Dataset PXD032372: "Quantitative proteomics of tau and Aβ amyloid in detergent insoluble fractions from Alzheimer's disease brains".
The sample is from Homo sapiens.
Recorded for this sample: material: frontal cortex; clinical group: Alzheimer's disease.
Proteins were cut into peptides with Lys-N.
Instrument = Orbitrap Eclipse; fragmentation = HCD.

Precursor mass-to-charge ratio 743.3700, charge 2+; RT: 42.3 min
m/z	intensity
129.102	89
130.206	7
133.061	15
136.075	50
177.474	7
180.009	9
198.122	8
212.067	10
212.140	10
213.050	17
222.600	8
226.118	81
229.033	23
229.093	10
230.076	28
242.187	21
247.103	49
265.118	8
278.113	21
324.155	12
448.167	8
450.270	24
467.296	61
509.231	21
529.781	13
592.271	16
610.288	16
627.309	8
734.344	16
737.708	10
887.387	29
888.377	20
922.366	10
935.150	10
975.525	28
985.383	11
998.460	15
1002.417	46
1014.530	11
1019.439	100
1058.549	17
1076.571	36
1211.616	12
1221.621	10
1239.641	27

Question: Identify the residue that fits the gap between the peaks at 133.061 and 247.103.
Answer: Gap 114.042: asparagine (N), residue mass 114.043.

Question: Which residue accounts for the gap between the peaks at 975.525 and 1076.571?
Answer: The step is 101.046; threonine (T) has residue mass 101.048 and matches it.

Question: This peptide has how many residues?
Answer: A total of 13 residues.

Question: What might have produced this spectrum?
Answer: KLPQPPEGQTYNN 0.99

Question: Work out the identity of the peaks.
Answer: y1 = 133.061, Imm-Y = 136.075, int. PQ-CO = 198.122, int. PQ = 226.118, y2-H2O = 229.093, y2-NH3 = 230.076, b2 = 242.187, y2 = 247.103, int. TY = 265.118, int. YN = 278.113, int. PPE = 324.155, b4-NH3 = 450.270, b4 = 467.296, int. PPEGQ = 509.231, b10-H2O^2 = 529.781, b9 = 975.525, y9-NH3 = 1002.417, y9 = 1019.439, b10 = 1076.571, b11-H2O = 1221.621, b11 = 1239.641

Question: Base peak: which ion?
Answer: The m/z 1019.439 peak is y9, meaning the last 9 residues (PPEGQTYNN), charge 1+.

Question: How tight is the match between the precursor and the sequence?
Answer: With a calculated m/z of 743.3703, the error comes to -0.3 ppm.